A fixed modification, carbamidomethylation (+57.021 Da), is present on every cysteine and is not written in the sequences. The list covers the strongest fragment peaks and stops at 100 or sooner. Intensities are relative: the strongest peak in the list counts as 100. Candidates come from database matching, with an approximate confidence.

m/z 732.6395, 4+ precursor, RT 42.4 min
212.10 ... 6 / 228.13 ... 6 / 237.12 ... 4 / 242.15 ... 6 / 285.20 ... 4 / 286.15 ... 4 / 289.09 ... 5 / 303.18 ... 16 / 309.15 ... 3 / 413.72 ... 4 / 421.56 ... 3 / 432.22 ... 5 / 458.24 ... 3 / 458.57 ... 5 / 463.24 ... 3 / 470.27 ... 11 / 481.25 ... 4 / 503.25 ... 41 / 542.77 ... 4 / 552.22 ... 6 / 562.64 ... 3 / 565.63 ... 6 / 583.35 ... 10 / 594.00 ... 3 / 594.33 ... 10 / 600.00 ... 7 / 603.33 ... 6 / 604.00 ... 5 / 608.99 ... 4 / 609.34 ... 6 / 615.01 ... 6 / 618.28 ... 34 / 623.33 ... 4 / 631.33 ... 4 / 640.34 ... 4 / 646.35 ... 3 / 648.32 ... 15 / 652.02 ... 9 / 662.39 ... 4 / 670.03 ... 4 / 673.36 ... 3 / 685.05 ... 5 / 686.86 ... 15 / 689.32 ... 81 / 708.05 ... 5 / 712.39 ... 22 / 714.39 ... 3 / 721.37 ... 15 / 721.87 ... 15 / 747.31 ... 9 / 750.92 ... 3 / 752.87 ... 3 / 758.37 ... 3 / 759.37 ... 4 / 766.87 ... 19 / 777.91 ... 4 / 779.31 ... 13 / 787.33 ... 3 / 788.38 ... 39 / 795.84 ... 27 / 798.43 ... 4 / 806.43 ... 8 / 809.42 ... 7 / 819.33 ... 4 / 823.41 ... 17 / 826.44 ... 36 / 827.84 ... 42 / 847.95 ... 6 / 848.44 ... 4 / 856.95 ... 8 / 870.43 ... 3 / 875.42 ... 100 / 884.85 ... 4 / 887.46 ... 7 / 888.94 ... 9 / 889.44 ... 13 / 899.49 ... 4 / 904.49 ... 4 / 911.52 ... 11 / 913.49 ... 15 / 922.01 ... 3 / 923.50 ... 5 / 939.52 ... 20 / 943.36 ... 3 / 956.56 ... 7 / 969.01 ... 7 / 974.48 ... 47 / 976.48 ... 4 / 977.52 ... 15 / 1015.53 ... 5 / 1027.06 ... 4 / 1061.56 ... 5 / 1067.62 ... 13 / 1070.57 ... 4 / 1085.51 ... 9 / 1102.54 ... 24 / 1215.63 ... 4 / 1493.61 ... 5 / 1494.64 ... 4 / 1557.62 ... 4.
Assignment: LRAEIENIKKQCQTLQVSVADAEQR
Confidence: firm, 99%
Mods: only the fixed ones | Theoretical neutral mass: 2926.5295 Da | Mass error: -0.2 ppm | Cleavages seen: 18 of 24 | From protein: Keratin, type II cytoskeletal 4 (KRT4, P19013) | Residues: 365-389 | Order not fixed by the main ion series: L1-E4, K10-Q11, C12-Q13, Q24-R25
Peaks accounted for:
| m/z | ion |
|---|---|
| 303.18 | y2 |
| 432.22 | y3 |
| 503.25 | y4 |
| 618.28 | y5 |
| 689.32 | y6 |
| 788.38 | y7 |
| 875.42 | y8 |
| 974.48 | y9 |
| 1102.54 | y10 |
| 1215.63 | y11 |
| 470.27 | b4 |
| 583.35 | b5 |
| 712.39 | b6 |
| 826.44 | b7 |
| 413.72 | b7^2 |
| 939.52 | b8 |
| 1067.62 | b9 |
| 662.39 | b11^2 |
| 806.43 | b13^2 |
| 856.95 | b14^2 |
| 913.49 | b15^2 |
| 609.34 | b15^3 |
| 977.52 | b16^2 |
| 652.02 | b16^3 |
| 1027.06 | b17^2 |
| 685.05 | b17^3 |
| 1070.57 | b18^2 |
| 286.15 | y2-NH3 |
| 1085.51 | y10-NH3 |
| 542.77 | y10-H2O^2 |
| 847.95 | b14-H2O^2 |
| 848.44 | b14-NH3^2 |
| 904.49 | b15-H2O^2 |
| 969.01 | b16-NH3^2 |
| 1061.56 | b18-H2O^2 |
| 911.52 | a8 |
| 228.13 | internal NI |
| 242.15 | internal LQ |
| 289.09 | internal QC |

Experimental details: Biological source: Homo sapiens. The sample: material: urine; method: MStern blot, Q Exactive, 75 min gradient, DDA. Protease: trypsin. Fragmentation was carried out by HCD.